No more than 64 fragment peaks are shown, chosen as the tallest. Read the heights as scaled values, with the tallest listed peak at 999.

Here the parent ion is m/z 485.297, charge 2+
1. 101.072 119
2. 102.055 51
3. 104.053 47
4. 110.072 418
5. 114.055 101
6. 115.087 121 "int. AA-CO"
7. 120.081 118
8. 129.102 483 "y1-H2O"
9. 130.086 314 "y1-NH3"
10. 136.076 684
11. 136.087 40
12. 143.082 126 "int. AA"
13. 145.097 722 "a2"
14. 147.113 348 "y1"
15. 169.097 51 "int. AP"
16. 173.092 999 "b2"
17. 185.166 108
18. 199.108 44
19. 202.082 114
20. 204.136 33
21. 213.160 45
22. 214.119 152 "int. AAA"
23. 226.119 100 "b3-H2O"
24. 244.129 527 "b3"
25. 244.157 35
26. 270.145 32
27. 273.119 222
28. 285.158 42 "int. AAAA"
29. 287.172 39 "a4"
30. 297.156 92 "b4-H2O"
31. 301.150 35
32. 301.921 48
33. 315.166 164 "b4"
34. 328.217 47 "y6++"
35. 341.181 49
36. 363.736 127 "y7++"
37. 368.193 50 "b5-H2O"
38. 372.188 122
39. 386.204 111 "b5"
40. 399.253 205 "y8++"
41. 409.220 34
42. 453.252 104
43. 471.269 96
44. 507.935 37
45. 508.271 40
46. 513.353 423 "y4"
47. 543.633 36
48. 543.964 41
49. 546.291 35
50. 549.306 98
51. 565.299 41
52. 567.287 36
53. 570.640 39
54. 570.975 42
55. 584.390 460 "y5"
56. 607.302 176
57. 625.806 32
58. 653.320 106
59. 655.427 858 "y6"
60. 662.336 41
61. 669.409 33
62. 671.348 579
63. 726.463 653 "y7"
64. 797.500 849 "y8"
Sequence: TAAAAAPRIK
Probability: 0.99
Alternative assignments: none
Modified residues: none | Calculated mass: 968.5767 Da | Matched intensity: 66% | Organism: Mus musculus | Neutral mass: 968.579 Da | Specificity: one end was not made by the enzyme | Order not shown by the fragments: T1-A2, P7-I9

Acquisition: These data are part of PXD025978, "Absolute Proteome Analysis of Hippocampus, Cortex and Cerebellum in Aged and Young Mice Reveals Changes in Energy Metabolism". Sampled organism(s): Mus musculus. Experimental condition: strain: C57BL/10J; extract: SDS lysate, MED FASP LysC and trypsin digest. Proteolysis was carried out with trypsin. Peptides were fragmented with HCD and the spectra were recorded on Q Exactive HF.